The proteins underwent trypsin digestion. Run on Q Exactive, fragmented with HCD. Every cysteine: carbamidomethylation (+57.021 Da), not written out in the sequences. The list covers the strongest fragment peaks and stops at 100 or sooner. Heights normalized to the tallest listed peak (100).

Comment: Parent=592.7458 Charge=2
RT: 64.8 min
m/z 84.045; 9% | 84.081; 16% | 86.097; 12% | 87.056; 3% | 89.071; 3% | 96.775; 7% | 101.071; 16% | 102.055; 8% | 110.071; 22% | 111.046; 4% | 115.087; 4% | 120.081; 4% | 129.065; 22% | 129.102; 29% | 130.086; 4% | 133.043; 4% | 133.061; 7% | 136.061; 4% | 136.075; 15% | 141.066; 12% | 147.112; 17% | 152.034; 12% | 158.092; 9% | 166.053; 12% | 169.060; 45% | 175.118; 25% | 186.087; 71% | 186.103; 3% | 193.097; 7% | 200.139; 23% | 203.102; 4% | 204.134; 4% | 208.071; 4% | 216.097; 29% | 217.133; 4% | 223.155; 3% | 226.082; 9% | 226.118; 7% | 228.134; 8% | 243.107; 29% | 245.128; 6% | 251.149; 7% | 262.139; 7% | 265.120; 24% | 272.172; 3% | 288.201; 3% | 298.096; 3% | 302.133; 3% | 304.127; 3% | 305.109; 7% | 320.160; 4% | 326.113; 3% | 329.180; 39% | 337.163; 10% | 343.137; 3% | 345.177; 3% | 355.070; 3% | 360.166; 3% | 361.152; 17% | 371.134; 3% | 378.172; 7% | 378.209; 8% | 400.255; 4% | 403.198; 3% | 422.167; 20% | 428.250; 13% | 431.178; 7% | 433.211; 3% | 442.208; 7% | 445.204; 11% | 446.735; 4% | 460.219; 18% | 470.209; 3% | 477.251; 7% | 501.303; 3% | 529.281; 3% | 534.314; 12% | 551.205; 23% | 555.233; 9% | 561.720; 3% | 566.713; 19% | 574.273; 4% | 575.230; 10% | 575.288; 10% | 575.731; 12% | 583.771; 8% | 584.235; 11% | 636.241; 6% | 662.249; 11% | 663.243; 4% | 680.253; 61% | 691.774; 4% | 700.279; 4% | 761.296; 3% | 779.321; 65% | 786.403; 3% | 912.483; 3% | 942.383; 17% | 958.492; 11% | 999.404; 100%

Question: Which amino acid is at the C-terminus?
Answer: Lysine [K].

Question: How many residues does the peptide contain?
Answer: Residue count: 10.

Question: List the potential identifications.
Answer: {"GQGYVEECDK": 0.99}

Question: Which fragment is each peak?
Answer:
84.045 → imm. E-H2O
84.081 → imm. K-NH3
101.071 → imm. Q
102.055 → imm. E
129.102 → y1-H2O
130.086 → y1-NH3
133.043 → imm. C(cam)
136.075 → imm. Y
147.112 → y1
158.092 → a2
169.060 → b2-NH3
186.087 → b2
226.082 → b3-NH3
243.107 → b3
262.139 → y2
320.160 → GYV internal
422.167 → y3
551.205 → y4
555.233 → y9-H2O^2+
584.235 → p-NH3^2+
662.249 → y5-H2O
680.253 → y5
779.321 → y6
942.383 → y7
999.404 → y8

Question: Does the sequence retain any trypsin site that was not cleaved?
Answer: The peptide contains none.

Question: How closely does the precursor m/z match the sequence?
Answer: The error is -3.8 ppm, given a calculated m/z of 592.7481.